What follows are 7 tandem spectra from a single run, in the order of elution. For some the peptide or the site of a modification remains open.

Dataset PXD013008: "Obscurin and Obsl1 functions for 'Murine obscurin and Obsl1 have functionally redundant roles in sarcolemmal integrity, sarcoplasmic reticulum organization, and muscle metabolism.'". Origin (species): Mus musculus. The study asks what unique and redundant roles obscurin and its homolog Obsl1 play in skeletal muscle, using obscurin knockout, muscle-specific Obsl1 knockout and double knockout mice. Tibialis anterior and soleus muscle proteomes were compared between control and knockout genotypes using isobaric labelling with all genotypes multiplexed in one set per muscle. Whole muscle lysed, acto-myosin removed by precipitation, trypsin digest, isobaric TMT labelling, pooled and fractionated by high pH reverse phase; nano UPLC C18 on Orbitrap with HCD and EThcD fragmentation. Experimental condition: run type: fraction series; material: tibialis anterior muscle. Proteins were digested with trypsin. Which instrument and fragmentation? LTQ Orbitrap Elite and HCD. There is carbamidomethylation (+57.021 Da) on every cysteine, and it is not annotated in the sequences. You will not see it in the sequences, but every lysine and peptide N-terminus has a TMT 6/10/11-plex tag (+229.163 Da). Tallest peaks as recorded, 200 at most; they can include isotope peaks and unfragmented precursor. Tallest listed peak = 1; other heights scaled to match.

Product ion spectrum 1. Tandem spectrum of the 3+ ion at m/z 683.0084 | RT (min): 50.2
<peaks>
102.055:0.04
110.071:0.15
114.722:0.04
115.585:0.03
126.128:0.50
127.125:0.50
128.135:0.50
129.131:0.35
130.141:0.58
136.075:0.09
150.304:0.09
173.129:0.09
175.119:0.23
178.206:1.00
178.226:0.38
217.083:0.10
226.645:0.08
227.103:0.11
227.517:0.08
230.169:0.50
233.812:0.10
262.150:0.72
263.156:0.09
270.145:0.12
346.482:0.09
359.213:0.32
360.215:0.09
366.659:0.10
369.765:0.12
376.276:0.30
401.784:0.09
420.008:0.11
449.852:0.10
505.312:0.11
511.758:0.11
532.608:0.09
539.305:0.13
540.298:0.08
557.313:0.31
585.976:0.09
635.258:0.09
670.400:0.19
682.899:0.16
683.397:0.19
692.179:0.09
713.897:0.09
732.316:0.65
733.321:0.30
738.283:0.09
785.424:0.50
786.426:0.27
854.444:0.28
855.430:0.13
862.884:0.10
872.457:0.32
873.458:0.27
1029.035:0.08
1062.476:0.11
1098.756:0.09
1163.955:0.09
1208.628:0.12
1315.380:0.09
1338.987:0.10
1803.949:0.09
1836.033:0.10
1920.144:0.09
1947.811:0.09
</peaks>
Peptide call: EPTLDSISELPEEDSR picked at isotope +1 (confident)
Fragment assignments: imm. E = 102.055, tag reporter = 126.128, tag reporter = 127.125, tag reporter = 128.135, tag reporter = 129.131, tag reporter = 130.141, y1 = 175.119, whole tag = 230.169, y2 = 262.150, y2+i = 263.156, b1 = 359.213, b1+i = 360.215, y6(2+) = 366.659, b3-18 = 539.305, b3 = 557.313, y5 = 635.258, b4 = 670.400, y6 = 732.316, y6+i = 733.321, b5 = 785.424, b5+i = 786.426, b6-18 = 854.444, b6 = 872.457, b6+i = 873.458

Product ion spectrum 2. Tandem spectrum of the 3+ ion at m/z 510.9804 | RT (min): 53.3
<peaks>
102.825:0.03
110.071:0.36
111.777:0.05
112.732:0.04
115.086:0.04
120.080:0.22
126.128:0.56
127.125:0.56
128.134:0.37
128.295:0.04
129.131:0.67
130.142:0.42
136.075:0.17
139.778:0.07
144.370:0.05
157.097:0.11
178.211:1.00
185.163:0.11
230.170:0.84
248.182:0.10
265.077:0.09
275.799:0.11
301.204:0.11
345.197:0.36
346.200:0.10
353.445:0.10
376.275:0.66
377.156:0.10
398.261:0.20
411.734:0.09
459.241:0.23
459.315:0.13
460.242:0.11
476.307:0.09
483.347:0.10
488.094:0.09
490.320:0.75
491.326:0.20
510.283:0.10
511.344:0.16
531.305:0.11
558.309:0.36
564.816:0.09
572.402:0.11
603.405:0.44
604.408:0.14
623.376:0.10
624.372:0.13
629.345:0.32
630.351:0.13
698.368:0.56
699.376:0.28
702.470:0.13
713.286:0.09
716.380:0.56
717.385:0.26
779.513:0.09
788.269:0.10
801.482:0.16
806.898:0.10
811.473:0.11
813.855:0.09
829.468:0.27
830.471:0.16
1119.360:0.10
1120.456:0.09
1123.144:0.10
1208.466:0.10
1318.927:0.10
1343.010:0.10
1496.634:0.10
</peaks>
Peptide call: N[Deamidated]NVASLVINK (confident)
Fragment assignments: tag reporter = 126.128, tag reporter = 127.125, tag reporter = 128.134, tag reporter = 129.131, tag reporter = 130.142, whole tag = 230.170, b1 = 345.197, b1+i = 346.200, y1 = 376.275, b2 = 459.241, b2+i = 460.242, y2 = 490.320, y2+i = 491.326, b3 = 558.309, y3 = 603.405, y3+i = 604.408, b4 = 629.345, b4+i = 630.351, b5-18 = 698.368, b5-18+i = 699.376, y4 = 702.470, b5 = 716.380, b5+i = 717.385, b6 = 829.468, b6+i = 830.471

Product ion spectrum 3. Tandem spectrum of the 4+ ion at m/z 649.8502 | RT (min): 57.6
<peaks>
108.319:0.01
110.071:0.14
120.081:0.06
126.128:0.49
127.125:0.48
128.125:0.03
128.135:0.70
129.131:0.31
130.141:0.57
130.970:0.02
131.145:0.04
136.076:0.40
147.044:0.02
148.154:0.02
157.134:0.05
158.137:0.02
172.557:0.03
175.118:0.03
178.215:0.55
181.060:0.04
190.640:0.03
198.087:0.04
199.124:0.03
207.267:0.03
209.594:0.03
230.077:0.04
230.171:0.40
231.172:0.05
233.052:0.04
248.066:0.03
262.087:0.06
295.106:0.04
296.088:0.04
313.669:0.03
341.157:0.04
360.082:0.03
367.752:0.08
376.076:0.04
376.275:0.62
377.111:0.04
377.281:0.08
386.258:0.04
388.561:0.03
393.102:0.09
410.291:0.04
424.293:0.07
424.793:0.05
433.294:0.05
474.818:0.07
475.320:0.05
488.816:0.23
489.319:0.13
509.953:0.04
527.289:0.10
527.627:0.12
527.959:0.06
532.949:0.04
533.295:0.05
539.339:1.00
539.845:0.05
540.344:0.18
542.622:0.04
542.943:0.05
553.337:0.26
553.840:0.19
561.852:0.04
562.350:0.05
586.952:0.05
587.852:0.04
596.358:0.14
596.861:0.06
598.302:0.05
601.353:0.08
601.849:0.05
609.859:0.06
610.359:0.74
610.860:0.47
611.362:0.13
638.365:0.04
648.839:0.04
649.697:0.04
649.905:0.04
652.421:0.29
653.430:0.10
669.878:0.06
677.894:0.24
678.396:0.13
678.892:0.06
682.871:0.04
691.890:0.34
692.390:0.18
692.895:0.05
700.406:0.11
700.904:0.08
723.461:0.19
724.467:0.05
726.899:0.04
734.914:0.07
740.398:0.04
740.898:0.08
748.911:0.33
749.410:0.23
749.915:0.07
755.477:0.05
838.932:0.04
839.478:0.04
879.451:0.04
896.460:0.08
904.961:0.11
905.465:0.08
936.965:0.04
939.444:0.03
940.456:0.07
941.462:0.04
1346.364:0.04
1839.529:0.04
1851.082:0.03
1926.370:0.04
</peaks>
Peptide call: FKLEENYNM[Oxidation]NDALYK picked at isotope +1 (confident)
Fragment assignments: imm. F = 120.081, tag reporter = 126.128, tag reporter = 127.125, tag reporter = 128.125, tag reporter = 128.135, tag reporter = 129.131, tag reporter = 130.141, tag reporter = 131.145, imm. Y = 136.076, internal ND = 230.077, whole tag = 230.171, whole tag+i = 231.172, internal NM[Oxidation] = 262.087, b2(2+) = 367.752, y1 = 376.275, internal M[Oxidation]ND = 377.111, y1+i = 377.281, b3(2+) = 424.293, b3(2+)+i = 424.793, b4(2+) = 488.816, b4(2+)+i = 489.319, y2 = 539.339, y2+i = 540.344, b5(2+) = 553.337, b5(2+)+i = 553.840, y8-18(2+) = 598.302, b6-18(2+) = 601.353, b6(2+) = 610.359, b6(2+)+i = 610.860, b6(2+)+2i = 611.362, y3 = 652.421, y3+i = 653.430, b7(2+) = 691.890, b7(2+)+i = 692.390, b7(2+)+2i = 692.895, y4 = 723.461, y4+i = 724.467, b8(2+) = 748.911, b8(2+)+i = 749.410, b8(2+)+2i = 749.915, b10(2+) = 879.451, b11(2+) = 936.965

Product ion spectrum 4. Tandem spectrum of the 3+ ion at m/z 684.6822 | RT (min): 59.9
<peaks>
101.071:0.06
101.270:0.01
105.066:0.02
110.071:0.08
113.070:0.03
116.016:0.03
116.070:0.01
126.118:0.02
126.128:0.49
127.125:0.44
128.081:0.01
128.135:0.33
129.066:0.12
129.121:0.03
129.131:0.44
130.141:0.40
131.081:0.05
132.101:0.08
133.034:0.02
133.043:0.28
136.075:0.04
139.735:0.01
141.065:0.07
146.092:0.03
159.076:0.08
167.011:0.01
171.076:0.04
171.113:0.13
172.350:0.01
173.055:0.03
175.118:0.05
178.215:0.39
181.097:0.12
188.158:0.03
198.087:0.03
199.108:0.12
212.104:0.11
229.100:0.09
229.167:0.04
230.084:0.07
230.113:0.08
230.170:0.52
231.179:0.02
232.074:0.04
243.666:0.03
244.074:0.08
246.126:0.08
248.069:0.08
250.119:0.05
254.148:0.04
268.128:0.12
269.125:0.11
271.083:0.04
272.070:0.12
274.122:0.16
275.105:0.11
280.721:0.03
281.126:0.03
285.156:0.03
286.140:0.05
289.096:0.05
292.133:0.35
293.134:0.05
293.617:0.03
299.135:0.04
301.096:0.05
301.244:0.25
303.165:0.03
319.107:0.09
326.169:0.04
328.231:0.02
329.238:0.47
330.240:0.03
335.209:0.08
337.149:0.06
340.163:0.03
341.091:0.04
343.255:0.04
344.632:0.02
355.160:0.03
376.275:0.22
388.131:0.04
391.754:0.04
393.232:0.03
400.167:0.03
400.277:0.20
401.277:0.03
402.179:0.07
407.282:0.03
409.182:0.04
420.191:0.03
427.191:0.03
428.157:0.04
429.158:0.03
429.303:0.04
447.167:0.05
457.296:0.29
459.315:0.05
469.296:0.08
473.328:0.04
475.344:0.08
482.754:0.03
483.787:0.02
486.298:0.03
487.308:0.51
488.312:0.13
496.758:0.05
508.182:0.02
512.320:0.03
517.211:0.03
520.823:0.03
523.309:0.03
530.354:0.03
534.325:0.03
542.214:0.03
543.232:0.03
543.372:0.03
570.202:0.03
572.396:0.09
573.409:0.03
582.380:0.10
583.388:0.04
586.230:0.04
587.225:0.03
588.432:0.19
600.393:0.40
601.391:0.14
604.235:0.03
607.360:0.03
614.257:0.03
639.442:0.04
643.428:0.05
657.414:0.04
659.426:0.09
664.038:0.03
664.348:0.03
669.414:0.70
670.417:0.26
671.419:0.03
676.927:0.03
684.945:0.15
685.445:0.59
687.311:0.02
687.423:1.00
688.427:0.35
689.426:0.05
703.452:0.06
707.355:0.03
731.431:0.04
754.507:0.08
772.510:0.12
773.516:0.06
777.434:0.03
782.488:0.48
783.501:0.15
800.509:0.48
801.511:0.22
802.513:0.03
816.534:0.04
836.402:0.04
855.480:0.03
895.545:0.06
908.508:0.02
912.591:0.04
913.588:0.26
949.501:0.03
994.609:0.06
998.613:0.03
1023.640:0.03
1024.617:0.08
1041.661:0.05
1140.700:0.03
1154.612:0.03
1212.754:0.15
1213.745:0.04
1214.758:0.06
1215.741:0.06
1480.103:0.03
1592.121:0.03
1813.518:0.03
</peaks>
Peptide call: VASISLPTSCASAGTQCL (fairly confident)
Fragment assignments: imm. Q = 101.071, tag reporter = 126.118, tag reporter = 126.128, tag reporter = 127.125, tag reporter = 128.135, internal AG = 129.066, tag reporter = 129.131, tag reporter = 130.141, internal AS-28 = 131.081, y1 = 132.101, imm. C(cam) = 133.043, internal AS-18 = 141.065, internal AS = 159.076, internal PT-28 = 171.113, internal PT-18 = 181.097, internal PT = 199.108, internal TQ-18 = 212.104, internal TQ = 230.113, whole tag = 230.170, internal CA = 232.074, internal SC = 248.069, internal PTS-18 = 268.128, y2-18 = 274.122, internal PTS = 286.140, internal QC = 289.096, y2 = 292.133, y2+i = 293.134, internal SCA-18 = 301.096, a1 = 301.244, internal SCA = 319.107, b1 = 329.238, b1+i = 330.240, b2 = 400.277, b2+i = 401.277, y3-18 = 402.179, y3 = 420.191, internal GTQC = 447.167, a3 = 459.315, b3-18 = 469.296, b3 = 487.308, b3+i = 488.312, internal PTSCA = 517.211, a4 = 572.396, b4-18 = 582.380, b4-18+i = 583.388, b4 = 600.393, b4+i = 601.391, a5 = 659.426, b5-18 = 669.414, b5-18+i = 670.417, b5-18+2i = 671.419, b5 = 687.423, b5+i = 688.427, b5+2i = 689.426, a6 = 772.510, a6+i = 773.516, b6 = 800.509, b6+i = 801.511, b6+2i = 802.513, b8 = 998.613

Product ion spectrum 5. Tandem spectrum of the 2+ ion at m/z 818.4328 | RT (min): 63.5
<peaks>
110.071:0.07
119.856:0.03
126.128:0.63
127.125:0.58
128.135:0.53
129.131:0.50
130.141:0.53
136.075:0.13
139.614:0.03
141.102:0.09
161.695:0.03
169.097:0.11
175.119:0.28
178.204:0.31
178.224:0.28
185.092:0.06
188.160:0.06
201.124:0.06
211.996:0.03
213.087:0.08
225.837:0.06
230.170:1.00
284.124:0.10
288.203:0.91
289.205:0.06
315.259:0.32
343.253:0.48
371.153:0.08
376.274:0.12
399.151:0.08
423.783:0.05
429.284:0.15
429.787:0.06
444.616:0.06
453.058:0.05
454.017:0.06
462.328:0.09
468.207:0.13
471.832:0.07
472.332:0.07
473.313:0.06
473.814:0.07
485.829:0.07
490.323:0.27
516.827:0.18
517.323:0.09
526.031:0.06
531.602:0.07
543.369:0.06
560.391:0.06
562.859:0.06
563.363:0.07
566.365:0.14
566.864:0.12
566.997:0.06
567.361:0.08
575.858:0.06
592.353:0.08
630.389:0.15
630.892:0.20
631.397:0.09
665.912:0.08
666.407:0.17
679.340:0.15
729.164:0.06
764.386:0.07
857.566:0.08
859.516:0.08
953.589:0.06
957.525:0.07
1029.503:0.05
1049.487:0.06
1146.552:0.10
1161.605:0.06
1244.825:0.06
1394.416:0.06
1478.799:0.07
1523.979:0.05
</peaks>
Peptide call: LFPPSADYP[Oxidation]DLR (leaning)
Fragment assignments: tag reporter = 126.128, tag reporter = 127.125, tag reporter = 128.135, tag reporter = 129.131, tag reporter = 130.141, imm. Y = 136.075, y1 = 175.119, whole tag = 230.170, y2 = 288.203, y2+i = 289.205, a1 = 315.259, b1 = 343.253, a2 = 462.328, y8-17(2+) = 468.207, b2 = 490.323, y5 = 679.340, b7 = 957.525, y9 = 1049.487, y10 = 1146.552

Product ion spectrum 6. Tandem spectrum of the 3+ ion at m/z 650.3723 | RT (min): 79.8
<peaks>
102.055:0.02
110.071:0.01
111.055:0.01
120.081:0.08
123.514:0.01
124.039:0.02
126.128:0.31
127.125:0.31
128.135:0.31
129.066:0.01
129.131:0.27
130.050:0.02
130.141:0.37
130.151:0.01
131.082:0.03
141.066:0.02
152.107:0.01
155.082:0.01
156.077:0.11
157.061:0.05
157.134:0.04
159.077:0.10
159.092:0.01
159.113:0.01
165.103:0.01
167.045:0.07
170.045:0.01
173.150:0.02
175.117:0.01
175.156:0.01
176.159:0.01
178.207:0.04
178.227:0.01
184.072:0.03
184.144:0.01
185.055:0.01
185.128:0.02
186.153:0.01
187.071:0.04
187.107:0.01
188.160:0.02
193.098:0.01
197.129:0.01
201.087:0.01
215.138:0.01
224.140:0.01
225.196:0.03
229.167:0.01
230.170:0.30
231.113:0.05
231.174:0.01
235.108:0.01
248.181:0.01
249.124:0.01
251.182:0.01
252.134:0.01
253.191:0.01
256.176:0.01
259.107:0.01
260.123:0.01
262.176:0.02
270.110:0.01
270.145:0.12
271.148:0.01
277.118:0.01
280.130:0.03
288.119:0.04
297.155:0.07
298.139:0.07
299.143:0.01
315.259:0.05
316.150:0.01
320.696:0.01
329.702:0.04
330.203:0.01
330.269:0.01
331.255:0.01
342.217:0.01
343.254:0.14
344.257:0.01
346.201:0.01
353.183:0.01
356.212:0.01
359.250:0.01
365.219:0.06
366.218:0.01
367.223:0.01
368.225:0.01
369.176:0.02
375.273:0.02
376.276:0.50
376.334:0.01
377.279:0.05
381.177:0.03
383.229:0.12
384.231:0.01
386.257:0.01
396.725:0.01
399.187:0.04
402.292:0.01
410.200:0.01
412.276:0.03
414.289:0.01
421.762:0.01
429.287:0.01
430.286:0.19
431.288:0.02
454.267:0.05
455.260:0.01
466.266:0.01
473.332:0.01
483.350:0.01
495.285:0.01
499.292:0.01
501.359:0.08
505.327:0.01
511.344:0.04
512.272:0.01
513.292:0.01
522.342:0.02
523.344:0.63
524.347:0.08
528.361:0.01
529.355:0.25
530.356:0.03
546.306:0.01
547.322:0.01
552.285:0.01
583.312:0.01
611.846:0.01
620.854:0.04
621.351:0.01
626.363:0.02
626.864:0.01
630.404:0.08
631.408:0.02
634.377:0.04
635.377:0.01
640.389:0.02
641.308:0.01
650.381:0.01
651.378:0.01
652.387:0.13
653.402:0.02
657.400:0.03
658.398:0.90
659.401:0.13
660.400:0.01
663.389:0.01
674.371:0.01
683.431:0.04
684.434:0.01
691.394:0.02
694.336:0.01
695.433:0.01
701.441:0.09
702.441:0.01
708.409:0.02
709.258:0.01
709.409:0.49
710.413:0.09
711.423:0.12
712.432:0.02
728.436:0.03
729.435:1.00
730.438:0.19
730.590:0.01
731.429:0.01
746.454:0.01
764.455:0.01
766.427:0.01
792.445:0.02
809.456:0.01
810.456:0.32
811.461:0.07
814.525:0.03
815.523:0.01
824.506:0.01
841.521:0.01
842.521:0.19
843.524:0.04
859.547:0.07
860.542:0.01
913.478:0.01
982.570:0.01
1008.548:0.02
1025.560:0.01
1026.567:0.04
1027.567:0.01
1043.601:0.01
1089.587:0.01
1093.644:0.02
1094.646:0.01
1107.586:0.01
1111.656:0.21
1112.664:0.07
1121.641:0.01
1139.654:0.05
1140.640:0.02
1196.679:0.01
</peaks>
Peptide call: LSVEALN[Ammonia-loss]SLTGEFK (leaning)
Fragment assignments: imm. E = 102.055, imm. F = 120.081, tag reporter = 126.128, tag reporter = 127.125, tag reporter = 128.135, tag reporter = 129.131, tag reporter = 130.141, internal TG-28 = 131.082, internal TG-18 = 141.066, internal N[Ammonia-loss]S-28 = 157.061, internal AL-28 = 157.134, internal TG = 159.077, internal SV-28 = 159.113, internal N[Ammonia-loss]S-18 = 167.045, internal N[Ammonia-loss]S = 185.055, internal AL = 185.128, internal GE = 187.071, internal SV = 187.107, internal LT-18 = 197.129, internal EA = 201.087, internal LT = 215.138, whole tag = 230.170, whole tag+i = 231.174, internal EF-28 = 249.124, internal EF-18 = 259.107, y2(2+) = 262.176, internal TGE-18 = 270.110, internal EF = 277.118, internal LN[Ammonia-loss]S-18 = 280.130, internal TGE = 288.119, internal LN[Ammonia-loss]S = 298.139, internal LN[Ammonia-loss]S+i = 299.143, a1 = 315.259, internal SVE = 316.150, b1 = 343.254, b1+i = 344.257, y4-18(2+) = 346.201, y1-17 = 359.250, internal ALN[Ammonia-loss]S = 369.176, y1 = 376.276, y1+i = 377.279, y5-18(2+) = 396.725, internal N[Ammonia-loss]SLT = 399.187, a2 = 402.292, b2-18 = 412.276, b2 = 430.286, b2+i = 431.288, a3 = 501.359, b3-18 = 511.344, y2 = 523.344, y2+i = 524.347, b3 = 529.355, b3+i = 530.356, a4 = 630.404, a4+i = 631.408, y3-18 = 634.377, y3-18+i = 635.377, b4-18 = 640.389, y3 = 652.387, b4 = 658.398, b4+i = 659.401, b4+2i = 660.400, y4-18 = 691.394, a5 = 701.441, a5+i = 702.441, y4 = 709.409, y4+i = 710.413, b5-18 = 711.423, b5-18+i = 712.432, b5 = 729.435, b5+i = 730.438, y5-18 = 792.445, y5 = 810.456, y5+i = 811.461, a6 = 814.525, a6+i = 815.523, b6-18 = 824.506, b6 = 842.521, b6+i = 843.524, b8-18 = 1008.548, b8 = 1026.567, b8+i = 1027.567, y8-18 = 1089.587, y8 = 1107.586, a9 = 1111.656, a9+i = 1112.664, b9-18 = 1121.641, b9 = 1139.654

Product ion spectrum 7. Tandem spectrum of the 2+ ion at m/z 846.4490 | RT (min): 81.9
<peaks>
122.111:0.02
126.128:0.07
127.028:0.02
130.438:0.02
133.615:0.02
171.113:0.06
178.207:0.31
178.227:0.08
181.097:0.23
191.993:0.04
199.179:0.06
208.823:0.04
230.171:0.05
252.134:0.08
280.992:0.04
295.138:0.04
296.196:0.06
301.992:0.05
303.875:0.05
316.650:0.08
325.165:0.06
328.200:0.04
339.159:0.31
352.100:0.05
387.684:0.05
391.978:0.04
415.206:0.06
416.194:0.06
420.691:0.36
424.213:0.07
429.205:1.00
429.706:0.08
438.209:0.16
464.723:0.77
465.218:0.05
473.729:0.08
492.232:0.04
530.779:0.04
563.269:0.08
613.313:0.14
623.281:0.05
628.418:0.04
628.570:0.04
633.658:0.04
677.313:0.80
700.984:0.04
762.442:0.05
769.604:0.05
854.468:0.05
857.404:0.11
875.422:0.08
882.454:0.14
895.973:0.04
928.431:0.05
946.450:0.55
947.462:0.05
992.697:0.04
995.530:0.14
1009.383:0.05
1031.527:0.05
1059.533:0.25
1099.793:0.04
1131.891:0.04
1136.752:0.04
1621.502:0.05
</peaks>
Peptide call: DM[Oxidation]ANPTALLLSAVM (fairly confident)
Fragment assignments: tag reporter = 126.128, whole tag = 230.171, b2 = 492.232, b3 = 563.269, b4-64 = 613.313, b4 = 677.313, b6-18 = 857.404, b7-64 = 882.454, b7-18 = 928.431, b7 = 946.450, b8-64 = 995.530, b8 = 1059.533